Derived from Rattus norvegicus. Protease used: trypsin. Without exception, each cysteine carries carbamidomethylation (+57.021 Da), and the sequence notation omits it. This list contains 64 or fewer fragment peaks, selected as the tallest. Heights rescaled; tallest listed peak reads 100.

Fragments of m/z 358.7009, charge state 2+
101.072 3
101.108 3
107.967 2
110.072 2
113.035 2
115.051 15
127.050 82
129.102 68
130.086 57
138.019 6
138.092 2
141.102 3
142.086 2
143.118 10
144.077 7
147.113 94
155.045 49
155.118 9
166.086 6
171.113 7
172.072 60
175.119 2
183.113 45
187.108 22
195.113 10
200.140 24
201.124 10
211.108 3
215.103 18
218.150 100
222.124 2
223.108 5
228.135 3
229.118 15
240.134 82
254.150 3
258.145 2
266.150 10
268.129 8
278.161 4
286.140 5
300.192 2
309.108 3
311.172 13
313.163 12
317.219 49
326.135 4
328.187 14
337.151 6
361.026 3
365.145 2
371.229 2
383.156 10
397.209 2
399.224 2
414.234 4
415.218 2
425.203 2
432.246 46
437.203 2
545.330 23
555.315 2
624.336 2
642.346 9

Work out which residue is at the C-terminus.
It is lysine (K).

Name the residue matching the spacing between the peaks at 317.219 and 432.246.
Gap 115.027: aspartate (D), residue mass 115.027.

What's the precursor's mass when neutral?
Multiplying (m/z − 1.00728) by 2 gives a neutral mass of 715.387 Da.

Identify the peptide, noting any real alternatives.
GNLDVAK, confident

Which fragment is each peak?
218.150 = y2, 147.113 = y1, 129.102 = y1-H2O, 172.072 = b2, 130.086 = y1-NH3, 317.219 = y3, 155.045 = b2-NH3, 432.246 = y4, 200.140 = y2-H2O, 545.330 = y5, 187.108 = DV-CO internal, 215.103 = DV internal, 229.118 = LD internal, 328.187 = LDV internal, 383.156 = b4-NH3, 143.118 = VA-CO internal, 201.124 = y2-NH3, 642.346 = y6-NH3, 268.129 = b3-NH3, 171.113 = VA internal, 144.077 = a2, 286.140 = DVA internal, 414.234 = y4-H2O, 228.135 = NL internal, 101.108 = K immonium, 415.218 = y4-NH3, 300.192 = y3-NH3, 399.224 = LDVA internal

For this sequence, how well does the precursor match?
Using the theoretical m/z of 358.7005, one obtains an error of +1.1 ppm.

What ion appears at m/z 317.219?
The peak at m/z 317.219 belongs to y3, i.e. the last 3 residues (VAK), charge 1+.

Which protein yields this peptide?
Major urinary protein (P02761), residues 27 to 33 (other genes whose proteins hold it: 2).